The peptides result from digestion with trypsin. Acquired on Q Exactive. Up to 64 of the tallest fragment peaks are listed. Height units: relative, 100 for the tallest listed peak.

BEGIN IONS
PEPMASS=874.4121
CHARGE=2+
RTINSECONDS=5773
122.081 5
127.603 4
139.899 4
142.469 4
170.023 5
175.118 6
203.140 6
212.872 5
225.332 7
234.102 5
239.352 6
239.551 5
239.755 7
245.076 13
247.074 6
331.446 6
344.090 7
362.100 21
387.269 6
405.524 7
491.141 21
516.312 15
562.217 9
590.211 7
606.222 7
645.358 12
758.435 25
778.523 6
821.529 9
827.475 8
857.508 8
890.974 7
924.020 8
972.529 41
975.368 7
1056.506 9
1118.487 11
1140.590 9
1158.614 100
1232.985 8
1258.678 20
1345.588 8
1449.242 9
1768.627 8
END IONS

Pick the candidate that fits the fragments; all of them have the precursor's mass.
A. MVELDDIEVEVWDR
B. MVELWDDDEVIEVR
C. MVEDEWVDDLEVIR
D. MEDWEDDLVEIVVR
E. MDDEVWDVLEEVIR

Candidate E, MDDEVWDVLEEVIR.

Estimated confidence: almost certain
Assigned peaks: y1 175.118 | DE internal 245.076 | b2 247.074 | b3-H2O 344.090 | b3 362.100 | y3 387.269 | b4 491.141 | y4 516.312 | a5 562.217 | b5 590.211 | y5 645.358 | y6 758.435 | y7 857.508 | y8 972.529 | y9-H2O 1140.590 | y9 1158.614